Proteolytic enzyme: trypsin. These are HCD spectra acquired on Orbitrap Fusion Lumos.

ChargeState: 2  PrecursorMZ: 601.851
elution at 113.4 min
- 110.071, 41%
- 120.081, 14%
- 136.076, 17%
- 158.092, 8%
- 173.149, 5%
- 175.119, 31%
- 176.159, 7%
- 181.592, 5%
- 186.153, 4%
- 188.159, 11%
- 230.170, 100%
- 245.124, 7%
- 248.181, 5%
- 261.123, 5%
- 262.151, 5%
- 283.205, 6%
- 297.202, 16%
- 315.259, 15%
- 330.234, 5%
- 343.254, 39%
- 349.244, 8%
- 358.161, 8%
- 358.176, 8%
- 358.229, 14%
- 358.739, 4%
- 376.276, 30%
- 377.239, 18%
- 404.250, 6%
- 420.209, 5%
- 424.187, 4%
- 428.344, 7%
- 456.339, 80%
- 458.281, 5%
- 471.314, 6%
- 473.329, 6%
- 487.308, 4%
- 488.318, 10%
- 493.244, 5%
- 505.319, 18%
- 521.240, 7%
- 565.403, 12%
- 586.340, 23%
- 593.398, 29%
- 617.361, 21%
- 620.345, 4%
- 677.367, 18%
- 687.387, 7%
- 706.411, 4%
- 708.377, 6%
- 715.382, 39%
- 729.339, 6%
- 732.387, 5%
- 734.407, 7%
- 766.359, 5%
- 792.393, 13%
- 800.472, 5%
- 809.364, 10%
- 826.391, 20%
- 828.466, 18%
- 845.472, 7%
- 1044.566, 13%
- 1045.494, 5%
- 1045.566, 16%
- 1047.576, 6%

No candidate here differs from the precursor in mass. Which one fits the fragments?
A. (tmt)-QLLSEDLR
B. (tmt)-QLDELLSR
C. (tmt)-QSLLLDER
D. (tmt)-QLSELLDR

B: (tmt)-QLDELLSR.

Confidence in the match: 99%
Peak assignments: 230.17 whole tag | 715.38 b(4) | 175.12 y(1) | 586.34 b(3) | 617.36 y(5) | 828.47 b(5) | 358.23 b(1) | 488.32 y(4) | 158.09 y(1)-NH3 | 358.16 LDE internal | 687.39 a(4) | 845.47 y(7) | 245.12 y(2)-NH3 | 471.31 b(2) | 330.23 a(1) | 800.47 a(5) | 732.39 y(6) | 262.15 y(2)